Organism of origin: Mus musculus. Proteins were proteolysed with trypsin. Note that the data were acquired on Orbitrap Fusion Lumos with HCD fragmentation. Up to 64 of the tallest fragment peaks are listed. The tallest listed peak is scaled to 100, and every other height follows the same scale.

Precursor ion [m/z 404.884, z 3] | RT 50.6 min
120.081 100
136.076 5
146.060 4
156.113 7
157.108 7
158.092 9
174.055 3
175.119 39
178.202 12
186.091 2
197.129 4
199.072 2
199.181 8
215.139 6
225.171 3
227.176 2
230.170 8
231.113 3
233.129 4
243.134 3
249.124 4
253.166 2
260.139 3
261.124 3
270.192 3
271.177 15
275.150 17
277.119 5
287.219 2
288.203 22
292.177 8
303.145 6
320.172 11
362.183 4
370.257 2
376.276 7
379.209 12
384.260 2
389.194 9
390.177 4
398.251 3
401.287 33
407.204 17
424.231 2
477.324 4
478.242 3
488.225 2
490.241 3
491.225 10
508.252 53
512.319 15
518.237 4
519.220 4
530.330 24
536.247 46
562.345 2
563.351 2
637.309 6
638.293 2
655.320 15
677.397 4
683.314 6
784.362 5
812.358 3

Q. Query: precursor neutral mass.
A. In daltons, 1211.630, from (m/z − 1.00728) × 3.

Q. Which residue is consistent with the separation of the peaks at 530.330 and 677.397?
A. Observed difference: 147.067. Matching residue: phenylalanine (F). Residue mass: 147.068.

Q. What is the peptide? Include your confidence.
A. RYSEFELLR
Estimated confidence: very high

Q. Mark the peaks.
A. immonium F = 120.081; immonium Y = 136.076; y1-H2O = 157.108; y1-NH3 = 158.092; y1 = 175.119; int(LL-CO) = 199.181; int(EL-CO) = 215.139; int(LL) = 227.176; int(EL) = 243.134; int(EF-CO) = 249.124; y2-H2O = 270.192; y2-NH3 = 271.177; int(EF) = 277.119; y2 = 288.203; a2 = 292.177; b2-NH3 = 303.145; b2 = 320.172; a3 = 379.209; y3-NH3 = 384.260; b3-H2O = 389.194; b3-NH3 = 390.177; y3 = 401.287; b3 = 407.204; a4 = 508.252; y4-H2O = 512.319; b4-H2O = 518.237; b4-NH3 = 519.220; y4 = 530.330; b4 = 536.247; a5 = 655.320; y5 = 677.397; b5 = 683.314; a6 = 784.362; b6 = 812.358

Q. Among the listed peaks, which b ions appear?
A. b2, b3, b4, b5 and b6.

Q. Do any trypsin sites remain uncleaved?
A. 1, on the C-terminal side of R1.

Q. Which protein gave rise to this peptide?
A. Sorting nexin-4 (Snx4, Q91YJ2), residues 106 to 114 (shared; other genes: 1).